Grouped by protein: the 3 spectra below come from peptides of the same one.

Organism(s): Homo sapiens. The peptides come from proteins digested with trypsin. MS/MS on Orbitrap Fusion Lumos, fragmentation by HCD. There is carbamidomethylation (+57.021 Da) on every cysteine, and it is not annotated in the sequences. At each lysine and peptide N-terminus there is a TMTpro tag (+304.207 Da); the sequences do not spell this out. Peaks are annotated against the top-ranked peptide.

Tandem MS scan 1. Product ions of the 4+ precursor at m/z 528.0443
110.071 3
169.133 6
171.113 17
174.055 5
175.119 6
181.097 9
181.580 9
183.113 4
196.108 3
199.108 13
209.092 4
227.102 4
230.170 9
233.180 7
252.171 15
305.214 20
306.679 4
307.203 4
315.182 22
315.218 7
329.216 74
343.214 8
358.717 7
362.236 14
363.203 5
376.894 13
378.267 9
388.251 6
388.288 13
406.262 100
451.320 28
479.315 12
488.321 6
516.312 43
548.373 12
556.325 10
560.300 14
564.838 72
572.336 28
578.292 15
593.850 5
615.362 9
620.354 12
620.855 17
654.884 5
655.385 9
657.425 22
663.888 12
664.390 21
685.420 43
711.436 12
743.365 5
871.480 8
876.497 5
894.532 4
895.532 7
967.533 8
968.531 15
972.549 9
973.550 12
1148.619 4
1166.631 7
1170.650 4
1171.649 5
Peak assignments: 451.32: y1 +K; 548.37: y2 +P; 516.31: y6^2; 564.84: y7^2 +P; 376.89: y7^3; 615.36: y8^2 +T; 663.89: y9^2 +P; 406.26: b1 +T; 556.33: y7-NH3^2; 654.88: y9-H2O^2; 572.34: b3-H3PO4; 685.42: b4-H3PO4; 378.27: a1; 171.11: PT-CO internal; 181.10: PT-H2O internal; 199.11: PT internal; 209.09: EP-H2O internal; 227.10: EP internal; 305.21: whole tag
Peptide: TPS[Phospho]LPTPPTREPK, probability 0.98

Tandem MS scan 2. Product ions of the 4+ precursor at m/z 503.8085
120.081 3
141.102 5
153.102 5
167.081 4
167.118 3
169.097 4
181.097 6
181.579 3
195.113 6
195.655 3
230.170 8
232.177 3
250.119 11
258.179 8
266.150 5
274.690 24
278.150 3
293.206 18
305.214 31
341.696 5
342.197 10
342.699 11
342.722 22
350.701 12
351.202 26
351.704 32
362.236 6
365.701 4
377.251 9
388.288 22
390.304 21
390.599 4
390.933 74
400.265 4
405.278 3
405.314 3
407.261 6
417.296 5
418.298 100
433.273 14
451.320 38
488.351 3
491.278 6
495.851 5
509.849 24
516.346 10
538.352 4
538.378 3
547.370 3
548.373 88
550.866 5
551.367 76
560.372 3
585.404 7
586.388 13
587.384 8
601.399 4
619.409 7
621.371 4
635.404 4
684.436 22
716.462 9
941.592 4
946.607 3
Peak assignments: 451.32: y1 +K; 548.37: y2 +P; 274.69: y2^2; 619.41: y3 +A; 716.46: y4 +P; 407.26: y5^2 +P; 418.30: b1 +I; 586.39: b3 +PA; 509.85: b4^2 +K; 601.40: y3-H2O; 551.37: b5-H3PO4^2; 390.30: a1; 141.10: PA-CO internal; 167.12: PP-CO internal; 169.10: PA internal; 195.11: PP internal; 266.15: PPA internal; 305.21: whole tag
Peptide: IPAKT[Phospho]PPAPK, probability 0.99

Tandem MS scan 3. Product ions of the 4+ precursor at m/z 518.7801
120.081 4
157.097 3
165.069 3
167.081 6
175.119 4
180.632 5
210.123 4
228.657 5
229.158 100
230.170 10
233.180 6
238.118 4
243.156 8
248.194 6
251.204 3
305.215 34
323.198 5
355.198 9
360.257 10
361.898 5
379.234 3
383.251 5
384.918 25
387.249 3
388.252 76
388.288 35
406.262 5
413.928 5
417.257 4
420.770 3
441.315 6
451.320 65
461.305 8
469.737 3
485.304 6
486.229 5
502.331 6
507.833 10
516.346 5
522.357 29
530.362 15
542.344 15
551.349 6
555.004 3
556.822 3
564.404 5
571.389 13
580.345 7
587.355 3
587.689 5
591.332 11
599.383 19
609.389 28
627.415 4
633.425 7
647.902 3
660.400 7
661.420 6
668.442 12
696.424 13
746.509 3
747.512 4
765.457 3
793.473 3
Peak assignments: 451.32: y1 +K; 522.36: y2 +A; 609.39: y3 +S; 696.42: y4 +S; 793.47: y5 +P; 486.23: b1 +T[Phospho]; 556.82: b4^2 +PPK; 647.90: y7-H3PO4^2; 485.30: b2-H3PO4; 507.83: b4-H3PO4^2; 591.33: b5-H3PO4^2; 627.42: PPK internal; 305.22: whole tag
Peptide: T[Phospho]PPKS[Phospho]PSSAK, probability 0.99

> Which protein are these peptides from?
Microtubule-associated protein tau (MAPT, P10636).

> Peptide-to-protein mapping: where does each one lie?
IPAKTPPAPK (488-497), TPSLPTPPTREPK (529-541), TPPKSPSSAK (548-557).

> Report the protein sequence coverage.
Covered residues: 33/758 (4%).